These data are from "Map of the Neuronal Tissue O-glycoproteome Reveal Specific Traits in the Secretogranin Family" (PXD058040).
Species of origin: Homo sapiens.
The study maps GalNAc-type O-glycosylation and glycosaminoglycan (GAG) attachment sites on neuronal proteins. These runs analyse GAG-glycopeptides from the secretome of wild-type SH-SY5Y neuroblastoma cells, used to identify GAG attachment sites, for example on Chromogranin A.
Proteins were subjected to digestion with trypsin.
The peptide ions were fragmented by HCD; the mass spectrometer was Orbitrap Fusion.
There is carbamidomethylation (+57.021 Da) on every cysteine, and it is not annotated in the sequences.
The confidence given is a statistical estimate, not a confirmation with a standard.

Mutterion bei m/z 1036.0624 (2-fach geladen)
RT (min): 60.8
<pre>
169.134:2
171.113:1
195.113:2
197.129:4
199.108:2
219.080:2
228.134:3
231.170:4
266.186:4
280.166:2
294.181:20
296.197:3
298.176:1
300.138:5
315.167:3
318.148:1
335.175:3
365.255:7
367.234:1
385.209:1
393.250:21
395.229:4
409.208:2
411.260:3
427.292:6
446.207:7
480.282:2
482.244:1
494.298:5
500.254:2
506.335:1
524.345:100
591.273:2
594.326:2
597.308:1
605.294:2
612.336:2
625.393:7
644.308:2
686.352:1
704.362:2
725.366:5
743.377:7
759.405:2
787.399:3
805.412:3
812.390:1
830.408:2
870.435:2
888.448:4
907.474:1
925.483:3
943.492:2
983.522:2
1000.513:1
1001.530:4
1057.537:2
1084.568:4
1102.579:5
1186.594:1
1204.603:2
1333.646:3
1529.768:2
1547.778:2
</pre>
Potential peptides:
  MSVQPTVSLGGFEITPPVVL (almost certain, 99%)
Modified residues: none; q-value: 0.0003; From protein: Nucleophosmin (NPM1, P06748); Species: Homo sapiens; Measured neutral mass: 2070.110 Da; Order not shown by the fragments: M1-S2, P5-T6, P17-V18, V19-L20
Ion assignments:
- 169.13: int. PV-CO
- 171.11: int. LG
- 195.11: int. PP
- 197.13: int. PV
- 199.11: int. PT
- 219.08: b2
- 228.13: int. VQ
- 231.17: y2
- 280.17: int. PTV-H2O
- 294.18: int. PPV
- 296.20: int. PVV
- 298.18: int. PTV
- 300.14: b3-H2O
- 315.17: int. SVQ
- 318.15: b3
- 385.21: int. PTVS
- 393.25: int. PPVV
- 395.23: int. TPPV
- 427.29: y4
- 446.21: b4
- 524.35: y5
- 625.39: y6
- 644.31: b6
- 725.37: b7-H2O
- 743.38: b7
- 812.39: b8-H2O
- 830.41: b8
- 925.48: b9-H2O
- 943.49: b9
- 1000.51: b10
- 1057.54: b11
- 1186.59: b12-H2O
- 1204.60: b12
- 1333.65: b13
- 1529.77: b15-H2O
- 1547.78: b15